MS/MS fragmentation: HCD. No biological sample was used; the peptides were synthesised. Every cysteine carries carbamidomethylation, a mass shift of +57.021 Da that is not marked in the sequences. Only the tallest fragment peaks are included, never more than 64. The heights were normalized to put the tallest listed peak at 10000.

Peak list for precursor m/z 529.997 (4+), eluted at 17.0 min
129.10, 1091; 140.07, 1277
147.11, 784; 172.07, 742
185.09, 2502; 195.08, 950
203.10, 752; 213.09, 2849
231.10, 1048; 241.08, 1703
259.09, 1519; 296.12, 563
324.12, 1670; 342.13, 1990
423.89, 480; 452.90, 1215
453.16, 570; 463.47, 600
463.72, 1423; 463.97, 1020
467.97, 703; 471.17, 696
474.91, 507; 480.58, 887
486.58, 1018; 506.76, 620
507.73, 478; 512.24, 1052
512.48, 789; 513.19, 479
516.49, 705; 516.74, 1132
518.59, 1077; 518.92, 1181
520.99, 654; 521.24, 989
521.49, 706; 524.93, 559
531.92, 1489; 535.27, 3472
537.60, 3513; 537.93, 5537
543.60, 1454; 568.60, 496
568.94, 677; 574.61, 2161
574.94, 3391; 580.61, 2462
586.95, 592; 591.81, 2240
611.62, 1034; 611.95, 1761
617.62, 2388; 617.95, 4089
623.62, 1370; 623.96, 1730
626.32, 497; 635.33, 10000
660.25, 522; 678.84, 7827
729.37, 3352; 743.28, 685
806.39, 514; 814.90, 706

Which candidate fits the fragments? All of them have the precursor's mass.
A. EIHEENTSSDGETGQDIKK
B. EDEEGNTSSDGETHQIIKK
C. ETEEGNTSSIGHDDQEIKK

Candidate C: ETEEGNTSSIGHDDQEIKK. Count the b and y ions that match: 1 for A, 1 for B and 14 for C.

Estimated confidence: confident, 99%
Assignments:
635.33 → y11^2+
678.84 → y12^2+
535.27 → y9^2+
729.37 → y13^2+
213.09 → b2-H2O
591.81 → y10^2+
342.13 → b3-H2O
241.08 → internal-EE-H2O
259.09 → internal-EE
543.60 → y15^3+
452.90 → y12^3+
129.10 → y1-H2O
231.10 → b2
486.58 → y13^3+
147.11 → y1
203.10 → a2
172.07 → internal-GN
814.90 → y15^2+
471.17 → b4-H2O
743.28 → b7-H2O
506.76 → y8^2+
660.25 → b6
806.39 → y15-NH3^2+
626.32 → y11-H2O^2+
423.89 → y11^3+